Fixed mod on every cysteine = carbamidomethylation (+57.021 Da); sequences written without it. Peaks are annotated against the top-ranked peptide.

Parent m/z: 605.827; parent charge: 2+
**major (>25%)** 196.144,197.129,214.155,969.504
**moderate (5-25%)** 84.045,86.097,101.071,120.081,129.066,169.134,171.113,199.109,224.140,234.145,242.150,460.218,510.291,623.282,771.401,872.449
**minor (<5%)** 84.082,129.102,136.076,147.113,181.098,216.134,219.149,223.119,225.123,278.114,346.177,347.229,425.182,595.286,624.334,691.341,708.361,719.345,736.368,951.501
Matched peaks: 84.045 = Q-NH3 immonium, 84.082 = K-NH3 immonium, 86.097 = L/I immonium, 101.071 = a1, 120.081 = F immonium, 129.102 = y1-H2O, 136.076 = Y immonium, 147.113 = y1, 171.113 = int. PT-CO, 181.098 = int. PT-H2O, 199.109 = int. PT, 214.155 = a2, 216.134 = y2-H2O, 224.140 = b2-H2O, 225.123 = b2-NH3, 234.145 = y2, 242.150 = b2, 278.114 = int. NY, 346.177 = int. PTF, 347.229 = y3, 425.182 = int. FNY, 460.218 = int. PTFN, 510.291 = y4, 623.282 = int. PTFNY, 624.334 = y5, 736.368 = int. PTFNYL, 771.401 = y6, 872.449 = y7, 951.501 = y8-H2O, 969.504 = y8
Top hit: QIPTFNYLSK
Estimated probability: 99%
Close rivals: nothing close
Modifications: none
Chemical formula: C57H87N13O16
Theoretical neutral mass: 1209.6394 Da
Explained intensity: 75%
Backbone bonds with an ion: 8 of 9
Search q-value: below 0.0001
Source protein: Putative transcriptional regulator, ArsR family (NVIE_008490, A0A060HEH3)
Protein's organism: Nitrososphaera viennensis
Residues whose order the peaks leave open: Q1-I2

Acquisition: Source organism: Nitrososphaera viennensis EN76. Protease used: trypsin. Instrument of acquisition: Q Exactive Plus. Fragment peaks have been charge-reduced to 1+ wherever their charge could be determined.